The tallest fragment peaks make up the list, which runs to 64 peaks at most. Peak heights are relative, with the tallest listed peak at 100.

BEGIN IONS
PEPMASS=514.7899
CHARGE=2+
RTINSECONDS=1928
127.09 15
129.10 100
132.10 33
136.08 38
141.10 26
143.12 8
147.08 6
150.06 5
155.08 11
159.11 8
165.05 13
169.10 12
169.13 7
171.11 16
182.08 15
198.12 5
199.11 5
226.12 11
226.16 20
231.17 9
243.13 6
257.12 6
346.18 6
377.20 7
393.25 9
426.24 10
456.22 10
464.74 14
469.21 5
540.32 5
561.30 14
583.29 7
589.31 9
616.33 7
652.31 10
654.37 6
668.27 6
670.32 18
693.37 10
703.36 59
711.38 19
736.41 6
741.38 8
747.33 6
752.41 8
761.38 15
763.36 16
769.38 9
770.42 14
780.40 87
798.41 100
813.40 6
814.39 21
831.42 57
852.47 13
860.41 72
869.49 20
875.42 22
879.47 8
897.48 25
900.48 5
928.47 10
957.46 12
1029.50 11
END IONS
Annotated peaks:
y1: 132.10
y2: 231.17
y10: 900.48
b2: 226.16
b5: 540.32
b8: 711.38
b9: 798.41
b10: 897.48
b8-H2O: 693.37
b9-H2O: 780.40
b10-H2O: 879.47
a9: 770.42
ID: KPKDAGGGSVL
Assignment confidence: 99%
Elemental formula: C44H77N13O15
Explained intensity: 29%
Bonds covered: 6 of 10
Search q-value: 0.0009
Taxon: Homo sapiens
Order taken from the database: K3-A5

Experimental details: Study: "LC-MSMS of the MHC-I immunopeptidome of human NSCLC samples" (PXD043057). Sample origin: Homo sapiens. Sample conditions: material: lung tumor tissue; clinical group: non-small cell lung carcinoma; extract: MHC class I immunoprecipitation (W6/32), eluted peptides. No protease was used to prepare these peptides. The measurements were made on orbitrap.